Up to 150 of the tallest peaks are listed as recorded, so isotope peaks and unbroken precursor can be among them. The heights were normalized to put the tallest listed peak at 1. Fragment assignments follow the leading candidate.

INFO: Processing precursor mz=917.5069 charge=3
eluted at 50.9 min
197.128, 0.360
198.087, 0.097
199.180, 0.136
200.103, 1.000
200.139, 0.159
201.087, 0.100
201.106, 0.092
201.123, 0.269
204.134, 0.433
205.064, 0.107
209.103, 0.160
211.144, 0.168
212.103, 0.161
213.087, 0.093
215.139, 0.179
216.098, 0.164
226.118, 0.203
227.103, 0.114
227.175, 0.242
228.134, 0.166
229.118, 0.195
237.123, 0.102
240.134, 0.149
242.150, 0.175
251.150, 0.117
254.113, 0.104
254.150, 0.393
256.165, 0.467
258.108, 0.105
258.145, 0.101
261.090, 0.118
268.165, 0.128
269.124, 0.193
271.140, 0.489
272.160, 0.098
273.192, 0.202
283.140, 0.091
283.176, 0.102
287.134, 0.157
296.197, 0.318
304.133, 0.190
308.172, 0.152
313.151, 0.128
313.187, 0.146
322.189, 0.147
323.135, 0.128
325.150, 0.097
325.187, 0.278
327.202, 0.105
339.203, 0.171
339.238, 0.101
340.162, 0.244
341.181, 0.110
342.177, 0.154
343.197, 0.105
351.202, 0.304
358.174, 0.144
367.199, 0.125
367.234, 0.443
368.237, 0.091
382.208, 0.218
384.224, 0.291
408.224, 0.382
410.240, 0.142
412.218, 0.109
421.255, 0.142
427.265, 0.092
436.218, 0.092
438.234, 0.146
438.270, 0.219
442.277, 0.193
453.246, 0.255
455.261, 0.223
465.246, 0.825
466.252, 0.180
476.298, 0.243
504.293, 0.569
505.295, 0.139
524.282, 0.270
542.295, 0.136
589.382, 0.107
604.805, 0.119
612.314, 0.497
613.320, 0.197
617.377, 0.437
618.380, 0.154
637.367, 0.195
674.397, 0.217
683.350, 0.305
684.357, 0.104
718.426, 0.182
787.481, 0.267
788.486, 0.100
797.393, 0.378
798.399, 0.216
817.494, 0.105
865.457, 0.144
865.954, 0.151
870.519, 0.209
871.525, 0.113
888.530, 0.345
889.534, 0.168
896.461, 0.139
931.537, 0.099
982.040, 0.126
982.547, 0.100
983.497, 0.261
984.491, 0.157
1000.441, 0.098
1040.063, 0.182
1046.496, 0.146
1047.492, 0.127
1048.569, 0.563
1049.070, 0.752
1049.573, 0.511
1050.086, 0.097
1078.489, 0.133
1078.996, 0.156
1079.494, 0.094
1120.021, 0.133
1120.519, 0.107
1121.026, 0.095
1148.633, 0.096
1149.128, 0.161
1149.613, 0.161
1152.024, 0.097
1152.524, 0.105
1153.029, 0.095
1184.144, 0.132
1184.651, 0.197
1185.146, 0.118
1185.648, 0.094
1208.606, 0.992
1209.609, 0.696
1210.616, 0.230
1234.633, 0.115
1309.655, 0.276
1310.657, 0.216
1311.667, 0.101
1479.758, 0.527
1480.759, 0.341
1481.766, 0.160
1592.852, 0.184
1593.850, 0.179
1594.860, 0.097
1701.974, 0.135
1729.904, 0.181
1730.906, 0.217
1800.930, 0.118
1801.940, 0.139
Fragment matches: -
Proposed sequence: none found

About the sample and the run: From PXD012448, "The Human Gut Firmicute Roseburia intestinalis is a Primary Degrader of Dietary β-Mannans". The biological material was derived from Roseburia intestinalis L1-82. The sample: strain: L1-82; genome: PRJNA30005; medium: YCFA with 0.5% glucose; time: mid-exponential phase. The protease here was trypsin. Run on Q Exactive, fragmented with HCD.